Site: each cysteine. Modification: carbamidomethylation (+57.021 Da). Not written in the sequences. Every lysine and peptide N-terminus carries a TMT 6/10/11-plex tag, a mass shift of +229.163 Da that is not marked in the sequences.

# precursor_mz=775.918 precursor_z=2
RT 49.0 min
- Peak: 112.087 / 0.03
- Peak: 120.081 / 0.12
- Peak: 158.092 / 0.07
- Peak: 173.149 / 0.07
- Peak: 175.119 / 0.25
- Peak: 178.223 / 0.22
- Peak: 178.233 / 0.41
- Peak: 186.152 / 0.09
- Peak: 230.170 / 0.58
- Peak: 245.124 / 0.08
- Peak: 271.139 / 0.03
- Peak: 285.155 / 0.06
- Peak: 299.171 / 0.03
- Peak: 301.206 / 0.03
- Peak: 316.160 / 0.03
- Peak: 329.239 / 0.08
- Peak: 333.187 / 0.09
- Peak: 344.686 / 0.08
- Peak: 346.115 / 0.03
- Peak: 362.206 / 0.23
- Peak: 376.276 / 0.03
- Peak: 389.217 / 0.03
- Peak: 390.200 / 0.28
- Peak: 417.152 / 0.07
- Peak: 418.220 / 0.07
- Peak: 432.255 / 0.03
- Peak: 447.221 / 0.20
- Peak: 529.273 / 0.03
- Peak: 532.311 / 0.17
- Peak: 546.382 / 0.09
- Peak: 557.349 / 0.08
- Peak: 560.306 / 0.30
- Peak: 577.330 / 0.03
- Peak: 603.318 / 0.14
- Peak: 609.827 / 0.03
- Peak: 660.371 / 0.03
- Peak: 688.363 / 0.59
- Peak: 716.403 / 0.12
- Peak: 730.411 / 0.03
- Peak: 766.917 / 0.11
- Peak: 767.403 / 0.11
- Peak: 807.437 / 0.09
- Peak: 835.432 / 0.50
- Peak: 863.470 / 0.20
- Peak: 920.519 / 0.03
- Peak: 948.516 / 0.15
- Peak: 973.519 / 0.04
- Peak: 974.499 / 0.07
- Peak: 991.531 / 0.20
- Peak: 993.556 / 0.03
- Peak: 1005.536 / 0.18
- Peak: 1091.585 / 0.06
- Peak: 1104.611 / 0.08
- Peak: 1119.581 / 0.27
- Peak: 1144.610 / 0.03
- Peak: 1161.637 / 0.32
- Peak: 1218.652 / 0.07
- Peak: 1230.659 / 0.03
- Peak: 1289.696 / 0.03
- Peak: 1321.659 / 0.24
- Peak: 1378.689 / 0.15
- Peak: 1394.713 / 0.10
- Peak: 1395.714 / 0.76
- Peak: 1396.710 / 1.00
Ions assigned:
112.087,immonium R-NH3
120.081,immonium F
158.092,y1-NH3
175.119,y1
230.170,whole tag
245.124,y2-NH3
271.139,int. GNV
285.155,int. LGN
299.171,int. GLQ
316.160,y3-NH3
333.187,y3
362.206,a1
389.217,int. LQF
390.200,b1
432.255,y4
447.221,b2
529.273,y5-NH3
532.311,a3
560.306,b3
603.318,y6
660.371,a4
688.363,b4
716.403,y7
766.917,prec-H2O^2
767.403,prec-NH3^2
807.437,a5
835.432,b5
863.470,y8
920.519,a6
948.516,b6
973.519,y9-H2O
974.499,y9-NH3
991.531,y9
1005.536,b7
1091.585,a8
1104.611,y10
1119.581,b8
1144.610,y11-NH3
1161.637,y11
1218.652,b9
1289.696,b10
Proposed peptide: CGLQFLGNVASR 99%
Modifications: only the fixed ones
Molecular formula: C64[13C]4H112N19[15N]O19S
Monoisotopic mass: 1549.8238 Da
Bonds covered: 11 of 11
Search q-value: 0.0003
Protein: Ataxin-10 (Atxn10, Q9ER24)
Residues: 134-145
Organism: Rattus norvegicus

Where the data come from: The specimen is from Rattus norvegicus. Digested with trypsin. The fragmentation method was HCD, and the measurements were made on Q Exactive.